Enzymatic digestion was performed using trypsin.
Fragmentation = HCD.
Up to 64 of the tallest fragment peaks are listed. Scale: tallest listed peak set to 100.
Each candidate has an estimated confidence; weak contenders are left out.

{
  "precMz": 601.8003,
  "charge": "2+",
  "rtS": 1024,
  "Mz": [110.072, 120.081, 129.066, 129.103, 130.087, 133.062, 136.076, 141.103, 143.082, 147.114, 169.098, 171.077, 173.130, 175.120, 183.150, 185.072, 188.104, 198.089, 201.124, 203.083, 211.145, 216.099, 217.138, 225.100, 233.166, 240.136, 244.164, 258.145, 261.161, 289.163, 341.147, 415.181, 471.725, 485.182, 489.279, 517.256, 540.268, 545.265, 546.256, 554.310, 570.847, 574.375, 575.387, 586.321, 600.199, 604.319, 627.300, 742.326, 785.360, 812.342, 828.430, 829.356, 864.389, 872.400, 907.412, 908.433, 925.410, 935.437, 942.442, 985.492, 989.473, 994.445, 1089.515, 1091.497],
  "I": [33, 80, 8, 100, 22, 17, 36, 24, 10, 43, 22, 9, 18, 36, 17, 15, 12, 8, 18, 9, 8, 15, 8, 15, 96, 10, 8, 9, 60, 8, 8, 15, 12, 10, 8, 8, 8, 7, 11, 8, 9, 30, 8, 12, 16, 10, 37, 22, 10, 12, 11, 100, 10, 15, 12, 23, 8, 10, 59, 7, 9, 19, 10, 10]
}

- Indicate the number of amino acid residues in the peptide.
  10 amino acid residues.

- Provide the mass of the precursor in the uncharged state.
  By the relation M = (m/z − 1.00728) × 2, M is 1201.586 Da.

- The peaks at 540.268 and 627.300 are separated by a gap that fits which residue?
  The gap amounts to 87.032; the matching residue is serine (S) at residue mass 87.032.

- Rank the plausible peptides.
  LFISDSNHNR (confidence 0.99)

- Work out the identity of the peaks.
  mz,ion
175.120,y1 +R
289.163,y2 +N
540.268,y4 +NH
627.300,y5 +S
742.326,y6 +D
829.356,y7 +S
415.181,y7^2
942.442,y8 +I
471.725,y8^2
1089.515,y9 +F
545.265,y9^2
261.161,b2 +LF
925.410,y8-NH3
233.166,a2
173.130,internal IS-CO
201.124,internal IS
110.072,Imm-H
120.081,Imm-F

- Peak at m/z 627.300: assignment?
  mz=627.300; ion=y5; description=the last 5 residues (SNHNR), charge 1+

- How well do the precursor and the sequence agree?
  Taking 601.7993 as the calculated m/z, the error equals +1.7 ppm.

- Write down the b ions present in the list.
  b2.

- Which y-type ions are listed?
  y1, y2, y4, y5, y6, y7, y8 and y9.